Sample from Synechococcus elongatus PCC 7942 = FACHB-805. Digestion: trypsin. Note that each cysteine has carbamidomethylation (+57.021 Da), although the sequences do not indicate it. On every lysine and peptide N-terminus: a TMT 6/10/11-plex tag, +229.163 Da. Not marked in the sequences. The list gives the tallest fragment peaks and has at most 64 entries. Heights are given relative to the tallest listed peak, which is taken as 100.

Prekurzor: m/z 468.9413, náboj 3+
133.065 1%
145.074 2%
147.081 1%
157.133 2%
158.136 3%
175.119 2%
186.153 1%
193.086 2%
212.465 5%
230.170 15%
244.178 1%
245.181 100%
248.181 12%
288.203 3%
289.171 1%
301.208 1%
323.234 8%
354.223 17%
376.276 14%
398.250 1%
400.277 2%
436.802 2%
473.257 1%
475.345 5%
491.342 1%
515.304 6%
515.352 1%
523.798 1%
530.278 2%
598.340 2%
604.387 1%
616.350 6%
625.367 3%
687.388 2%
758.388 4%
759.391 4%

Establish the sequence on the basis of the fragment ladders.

The precursor at m/z 468.9413 with charge 3+ has a neutral mass of 1403.802 Da.

y ladder as read from the C-terminus, with water plus a proton (19.018) as the base:
y1 376.276: +357.258 = K(+229.16)
y2 475.345: +99.069 = V
y3 604.387: +129.042 = E
Spacing between the final y ion and MH+: 800.42 = a stretch that the mass alone does not identify

b ladder from the N-terminus, baseline proton = 1.007:
b1 301.208: +300.201 = A with the terminal +229.16
b2 400.277: +99.069 = V
b3 515.304: +115.027 = D
b4 616.350: +101.046 = T
b5 687.388: +71.038 = A

b 687.388 plus y 604.387 differs from the neutral mass plus two protons by 114.04 = N

Peptide: AVDTANEVK | calculated mass: 1403.803 Da.

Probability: 99%
Identified fragments: 376.276 y1 | 475.345 y2 | 604.387 y3 | 301.208 b1 | 400.277 b2 | 515.304 b3 | 616.350 b4 | 687.388 b5 | 598.340 b4-H2O | 230.170 whole tag